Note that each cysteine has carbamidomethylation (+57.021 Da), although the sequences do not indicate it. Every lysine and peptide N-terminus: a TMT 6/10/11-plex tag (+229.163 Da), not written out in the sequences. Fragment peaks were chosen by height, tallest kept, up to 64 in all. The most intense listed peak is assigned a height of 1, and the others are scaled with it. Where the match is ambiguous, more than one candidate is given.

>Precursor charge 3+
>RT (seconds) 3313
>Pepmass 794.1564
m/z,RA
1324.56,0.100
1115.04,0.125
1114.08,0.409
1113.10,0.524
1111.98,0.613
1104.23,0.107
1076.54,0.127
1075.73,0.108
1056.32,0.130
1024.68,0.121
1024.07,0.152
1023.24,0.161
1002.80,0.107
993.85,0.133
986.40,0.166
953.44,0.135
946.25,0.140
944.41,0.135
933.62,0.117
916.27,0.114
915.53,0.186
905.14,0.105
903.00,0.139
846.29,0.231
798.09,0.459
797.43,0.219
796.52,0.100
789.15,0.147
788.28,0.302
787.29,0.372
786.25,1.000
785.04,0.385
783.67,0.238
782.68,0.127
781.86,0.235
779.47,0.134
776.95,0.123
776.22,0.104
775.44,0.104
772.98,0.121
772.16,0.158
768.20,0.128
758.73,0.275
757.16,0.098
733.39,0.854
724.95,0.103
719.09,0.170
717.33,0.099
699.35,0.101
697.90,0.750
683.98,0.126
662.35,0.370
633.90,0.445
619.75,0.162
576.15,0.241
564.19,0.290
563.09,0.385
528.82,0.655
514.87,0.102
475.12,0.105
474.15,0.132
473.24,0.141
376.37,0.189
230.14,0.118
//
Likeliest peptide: GLNGQKPLGAAEPITVK (firm, 99%)
Modified residues: only the fixed ones | Elemental formula: C99[13C]12H189N24[15N]3O29 | Mass error: +0.7 ppm | Bonds covered: 11 of 16 | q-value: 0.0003 | Neutral mass: 2379.447 Da | Order not shown by the fragments: G1-Q5, P7-L8
Annotated peaks:
- 528.82: b(6) 2+
- 576.15: y(3)
- 633.90: b(8) 2+
- 662.35: b(9) 2+
- 697.90: b(10) 2+
- 699.35: b(5)
- 733.39: b(11) 2+
- 786.25: y(5)
- 787.29: y(5) isotope
- 798.09: b(12) 2+
- 846.29: b(13) 2+
- 903.00: b(14) 2+
- 915.53: y(6)
- 944.41: b(15)-H2O 2+
- 953.44: b(15) 2+
- 986.40: y(7)
- 1002.80: b(16) 2+
- 1056.32: b(6)
- 1324.56: y(11)

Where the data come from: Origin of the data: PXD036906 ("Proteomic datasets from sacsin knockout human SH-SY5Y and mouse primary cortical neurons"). Species: Mus musculus. Proteolytic enzyme: trypsin. Fragment ions were generated by CID. MS2 resolution: low (0.5 m/z tolerance).